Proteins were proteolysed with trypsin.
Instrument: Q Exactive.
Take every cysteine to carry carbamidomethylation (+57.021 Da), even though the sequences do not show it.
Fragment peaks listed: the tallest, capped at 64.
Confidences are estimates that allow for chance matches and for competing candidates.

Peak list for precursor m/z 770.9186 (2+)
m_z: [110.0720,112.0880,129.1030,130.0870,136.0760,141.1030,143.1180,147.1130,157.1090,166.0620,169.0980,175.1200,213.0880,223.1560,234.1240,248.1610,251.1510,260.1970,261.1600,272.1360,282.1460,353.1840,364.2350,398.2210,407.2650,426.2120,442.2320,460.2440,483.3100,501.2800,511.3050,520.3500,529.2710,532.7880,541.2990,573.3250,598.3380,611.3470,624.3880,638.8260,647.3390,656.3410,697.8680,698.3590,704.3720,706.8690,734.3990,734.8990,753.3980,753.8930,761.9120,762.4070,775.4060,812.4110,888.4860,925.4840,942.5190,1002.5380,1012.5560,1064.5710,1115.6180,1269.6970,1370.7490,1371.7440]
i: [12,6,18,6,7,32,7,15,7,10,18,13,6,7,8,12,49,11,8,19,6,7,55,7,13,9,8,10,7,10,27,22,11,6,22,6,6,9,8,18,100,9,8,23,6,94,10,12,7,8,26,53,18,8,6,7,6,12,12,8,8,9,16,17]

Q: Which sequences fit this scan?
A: {"RDGSLPWLRPDTK": "99%"}

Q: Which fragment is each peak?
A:
112.0880 Imm-R-NH3
129.1030 y1-H2O
130.0870 y1-NH3
147.1130 y1
248.1610 y2
272.1360 b2
442.2320 y4-H2O
460.2440 y4
501.2800 a5
529.2710 b5
532.7880 b9-NH3++
541.2990 b9++
598.3380 y5-H2O
638.8260 b11-NH3++
647.3390 b11++
697.8680 b12++
761.9120 p-H2O++
762.4070 p-NH3++
812.4110 b7
925.4840 b8
1012.5560 y8
1064.5710 b9-NH3
1269.6970 y11

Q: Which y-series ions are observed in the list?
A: y1, y2, y4, y8 and y11.

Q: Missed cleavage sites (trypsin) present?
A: It contains 1, located after R1.

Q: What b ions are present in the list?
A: b2, b5, b7, b8, b9, b11 and b12.